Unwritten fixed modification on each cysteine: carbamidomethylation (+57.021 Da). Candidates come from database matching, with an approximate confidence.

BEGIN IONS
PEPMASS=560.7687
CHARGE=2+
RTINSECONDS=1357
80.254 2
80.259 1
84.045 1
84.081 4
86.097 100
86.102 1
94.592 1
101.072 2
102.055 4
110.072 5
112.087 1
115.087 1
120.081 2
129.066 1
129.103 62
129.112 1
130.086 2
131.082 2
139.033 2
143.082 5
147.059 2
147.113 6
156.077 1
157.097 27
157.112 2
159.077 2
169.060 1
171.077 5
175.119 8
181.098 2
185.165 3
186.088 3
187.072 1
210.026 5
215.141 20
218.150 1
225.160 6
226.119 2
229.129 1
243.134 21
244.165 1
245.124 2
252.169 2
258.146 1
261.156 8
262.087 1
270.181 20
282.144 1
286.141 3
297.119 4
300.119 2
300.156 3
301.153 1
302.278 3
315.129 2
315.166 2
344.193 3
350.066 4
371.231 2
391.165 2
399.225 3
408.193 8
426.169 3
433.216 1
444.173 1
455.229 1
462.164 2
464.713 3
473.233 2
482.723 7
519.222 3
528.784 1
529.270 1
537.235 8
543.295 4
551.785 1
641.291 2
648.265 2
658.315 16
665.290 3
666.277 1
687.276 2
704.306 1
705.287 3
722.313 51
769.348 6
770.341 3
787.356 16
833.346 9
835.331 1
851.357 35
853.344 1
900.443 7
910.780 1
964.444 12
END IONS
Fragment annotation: 84.045 Imm-E-H2O, 84.081 Imm-K-NH3, 86.097 Imm-L/I, 101.072 Imm-Q, 102.055 Imm-E, 129.103 a2, 130.086 y1-NH3, 147.113 y1, 157.097 b2, 159.077 internal-EG-CO, 169.060 internal-EG-H2O, 186.088 internal-GQ, 187.072 internal-EG, 215.141 internal-IE-CO, 243.134 internal-IE, 252.169 b3-H2O, 261.156 y2, 262.087 internal-M[+15.9949]N, 270.181 b3, 282.144 internal-IEG-H2O, 297.119 internal-EGQ-H2O, 300.156 internal-IEG, 315.129 internal-EGQ, 344.193 y3-CH4SO, 371.231 a4, 391.165 y3-NH3, 399.225 b4, 408.193 y3, 444.173 internal-EGQE, 462.164 internal-GQEM[+15.9949], 473.233 y4-CH4SO, 482.723 y8^2, 519.222 y4-H2O, 537.235 y4, 648.265 y5-NH3, 658.315 y6-CH4SO, 665.290 y5, 704.306 y6-H2O, 705.287 y6-NH3, 722.313 y6, 787.356 y7-CH4SO, 833.346 y7-H2O, 851.357 y7, 900.443 y8-CH4SO, 964.444 y8
Peptide: GVIEGQEM[+15.9949]NK
Estimated confidence: 99%
Next best: nothing close
Formula: C45H77N13O18S | Matched intensity: 81% | Bond coverage: 8 of 9 | Protein: PSII 6.1 kDa protein (Esi_0476_0011, D7G2H7) | Protein's organism: Ectocarpus siliculosus | Neutral mass: 1119.523 Da | Order not shown by the fragments: G1-V2

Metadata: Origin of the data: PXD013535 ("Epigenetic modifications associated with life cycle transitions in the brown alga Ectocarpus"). Sample origin: Ectocarpus siliculosus. Recorded for this sample: strain: Ec32; material: histones from isolated nuclei; extract: acid-extracted histones, SDS-PAGE gel band, protease digest. Digestion protease: trypsin. How were the spectra acquired? On Q Exactive HF-X, using HCD.